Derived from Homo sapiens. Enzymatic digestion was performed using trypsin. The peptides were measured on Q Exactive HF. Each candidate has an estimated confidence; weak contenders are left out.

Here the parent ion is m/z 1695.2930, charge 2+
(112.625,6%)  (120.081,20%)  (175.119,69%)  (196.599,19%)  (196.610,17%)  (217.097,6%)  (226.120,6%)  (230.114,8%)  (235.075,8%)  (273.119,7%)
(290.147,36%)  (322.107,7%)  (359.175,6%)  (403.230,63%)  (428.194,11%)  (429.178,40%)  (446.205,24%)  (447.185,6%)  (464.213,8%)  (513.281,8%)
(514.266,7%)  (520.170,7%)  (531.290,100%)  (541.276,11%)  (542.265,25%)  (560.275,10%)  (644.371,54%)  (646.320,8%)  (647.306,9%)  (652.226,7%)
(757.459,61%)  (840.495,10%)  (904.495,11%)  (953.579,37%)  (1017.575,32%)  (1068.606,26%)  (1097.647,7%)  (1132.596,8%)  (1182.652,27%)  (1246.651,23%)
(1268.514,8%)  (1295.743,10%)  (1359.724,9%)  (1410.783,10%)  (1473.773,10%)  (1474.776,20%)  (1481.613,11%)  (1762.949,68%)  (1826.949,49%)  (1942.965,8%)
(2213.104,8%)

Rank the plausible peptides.
QTFSISSM[+15.9949]SENGYDPQQNLNDLM[+15.9949]LLQLDR - 0.99

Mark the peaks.
  531.290 y4
  175.119 y1
  1762.949 y15-CH4SO
  403.230 y3
  757.459 y6
  644.371 y5
  1826.949 y15
  953.579 y8-CH4SO
  290.147 y2
  1017.575 y8
  1182.652 y10-CH4SO
  1068.606 y9-CH4SO
  446.205 b4-H2O
  1246.651 y10
  120.081 F immonium
  904.495 y7
  840.495 y7-CH4SO
  1473.773 y12
  560.275 b5-NH3
  1295.743 y11-CH4SO
  647.306 b6-NH3
  1359.724 y11
  235.075 internal-SM[+15.9949]
  1132.596 y9
  464.213 b4
  646.320 b6-H2O
  513.281 y4-H2O
  230.114 b2
  1268.514 b12-NH3
  322.107 internal-SSM[+15.9949]
  514.266 y4-NH3
  273.119 y2-NH3
  447.185 b4-NH3
  359.175 b3-H2O
  226.120 internal-PQ

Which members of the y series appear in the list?
y1, y2, y3, y4, y5, y6, y7, y8, y9, y10, y11, y12 and y15.

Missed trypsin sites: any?
No missed sites.

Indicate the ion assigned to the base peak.
The peak at m/z 531.290 is y4: the last 4 residues (QLDR), charge 1+.

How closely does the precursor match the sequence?
Error +4.8 ppm vs. calculated m/z 1695.2848.